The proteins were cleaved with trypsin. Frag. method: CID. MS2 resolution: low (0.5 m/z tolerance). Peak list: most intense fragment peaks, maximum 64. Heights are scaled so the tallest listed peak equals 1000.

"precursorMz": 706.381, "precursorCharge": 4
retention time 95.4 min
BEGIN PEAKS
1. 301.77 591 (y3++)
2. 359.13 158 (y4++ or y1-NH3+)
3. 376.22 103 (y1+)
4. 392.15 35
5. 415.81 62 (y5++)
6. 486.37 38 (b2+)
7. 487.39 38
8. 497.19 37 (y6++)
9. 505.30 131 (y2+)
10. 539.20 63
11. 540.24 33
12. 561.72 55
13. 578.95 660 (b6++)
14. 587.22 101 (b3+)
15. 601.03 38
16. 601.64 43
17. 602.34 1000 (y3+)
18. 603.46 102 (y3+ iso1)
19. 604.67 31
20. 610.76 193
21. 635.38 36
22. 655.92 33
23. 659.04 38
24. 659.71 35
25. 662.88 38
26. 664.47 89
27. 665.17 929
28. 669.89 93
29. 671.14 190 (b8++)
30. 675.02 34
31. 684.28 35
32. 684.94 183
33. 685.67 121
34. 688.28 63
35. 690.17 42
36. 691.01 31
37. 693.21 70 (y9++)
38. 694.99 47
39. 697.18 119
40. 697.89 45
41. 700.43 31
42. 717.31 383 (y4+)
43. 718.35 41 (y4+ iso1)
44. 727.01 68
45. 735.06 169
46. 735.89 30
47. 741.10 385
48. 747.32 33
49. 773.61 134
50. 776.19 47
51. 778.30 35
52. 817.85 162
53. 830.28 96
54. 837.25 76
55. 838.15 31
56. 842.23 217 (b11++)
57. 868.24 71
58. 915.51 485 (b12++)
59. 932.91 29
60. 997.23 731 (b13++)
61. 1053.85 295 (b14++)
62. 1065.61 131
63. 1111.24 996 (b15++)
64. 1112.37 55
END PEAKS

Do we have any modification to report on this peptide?
Affirmative: a TMT 6/10/11-plex tag on the N-terminus, a TMT 6/10/11-plex tag on K6 and a TMT 6/10/11-plex tag on K18.

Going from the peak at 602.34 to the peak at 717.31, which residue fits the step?
They sit 114.97 apart, and that matches aspartate (D) (residue mass 115.03).

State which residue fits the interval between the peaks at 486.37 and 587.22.
Delta = 100.85; match: threonine (T) (residue mass 101.05).

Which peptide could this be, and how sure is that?
[+229.1629]-QQTPDK[+229.1629]PSPNMFYIDPEK[+229.1629]
Conf.: 99%

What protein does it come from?
Cadherin-13 (Cdh13, Q9WTR5), residues 288 to 305; the same sequence is also encoded elsewhere (other genes: 1).